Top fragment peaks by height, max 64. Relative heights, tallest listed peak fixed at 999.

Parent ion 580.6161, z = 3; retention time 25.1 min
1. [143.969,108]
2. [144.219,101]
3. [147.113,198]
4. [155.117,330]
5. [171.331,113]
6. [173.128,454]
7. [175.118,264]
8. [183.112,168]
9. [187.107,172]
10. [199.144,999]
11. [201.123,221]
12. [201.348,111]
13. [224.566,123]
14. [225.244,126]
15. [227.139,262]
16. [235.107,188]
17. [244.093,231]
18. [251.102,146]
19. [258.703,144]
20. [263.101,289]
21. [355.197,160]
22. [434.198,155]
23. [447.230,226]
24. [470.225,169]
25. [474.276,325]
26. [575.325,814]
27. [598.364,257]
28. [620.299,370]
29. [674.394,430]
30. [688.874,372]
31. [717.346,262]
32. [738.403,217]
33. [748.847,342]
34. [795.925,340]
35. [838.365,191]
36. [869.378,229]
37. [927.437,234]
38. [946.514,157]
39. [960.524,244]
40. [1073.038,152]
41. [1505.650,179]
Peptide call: [Delta:H(2)C(2)]-TVQDYM[Oxidation]GTQVTGGGRK (0.85); another sequence or form (0.15)
Calculated monoisotopic mass: 1738.8308 Da
Share of listed intensity explained: 37%
Bond coverage: 8 of 15
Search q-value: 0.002
From protein: GldK (gldK, A5FIS8)
Measured neutral mass: 1738.826 Da
Stretches of unproven order: T1-V2, Y5-M6, G7-Q9, G12-R15
Assignments: 147.113 (y1) | 474.276 (y5) | 575.325 (y6) | 674.394 (y7) | 960.524 (y10) | 227.139 (b2) | 355.197 (b3) | 470.225 (b4) | 748.847 (y14-NH3(2+)) | 199.144 (a2)

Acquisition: Organism of origin: Flavobacterium johnsoniae UW101. The protease used was trypsin. What were the spectra measured on? Orbitrap Fusion Lumos.